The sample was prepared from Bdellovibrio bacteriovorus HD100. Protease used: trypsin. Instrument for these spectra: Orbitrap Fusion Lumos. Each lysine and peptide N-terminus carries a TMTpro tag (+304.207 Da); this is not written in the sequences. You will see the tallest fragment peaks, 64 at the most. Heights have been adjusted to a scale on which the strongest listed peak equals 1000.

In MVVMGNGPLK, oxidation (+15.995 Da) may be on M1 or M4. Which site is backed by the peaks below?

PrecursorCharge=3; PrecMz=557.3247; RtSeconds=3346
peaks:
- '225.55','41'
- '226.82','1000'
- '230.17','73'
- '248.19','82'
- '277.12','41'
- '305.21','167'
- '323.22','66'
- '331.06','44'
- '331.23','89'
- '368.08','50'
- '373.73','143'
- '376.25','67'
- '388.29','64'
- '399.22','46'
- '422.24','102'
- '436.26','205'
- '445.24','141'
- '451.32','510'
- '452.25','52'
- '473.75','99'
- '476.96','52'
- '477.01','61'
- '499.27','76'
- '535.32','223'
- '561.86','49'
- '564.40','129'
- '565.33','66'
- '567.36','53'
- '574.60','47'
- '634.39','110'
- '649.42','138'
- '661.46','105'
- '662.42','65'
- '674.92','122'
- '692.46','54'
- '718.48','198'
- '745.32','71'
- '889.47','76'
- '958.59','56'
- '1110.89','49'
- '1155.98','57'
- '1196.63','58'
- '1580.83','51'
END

The observation of b1 at 436.26, b2 at 535.32 and b3 at 634.39 is consistent with M4 and inconsistent with M1. Site: M4. Peptide: MVVM[Oxidation]GNGPLK.

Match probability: 0.99
Interpreted peaks: 305.21 intact tag, 331.23 y3(2+), 436.26 b1, 451.32 y1, 535.32 b2, 564.40 y2, 634.39 b3, 661.46 y3, 718.48 y4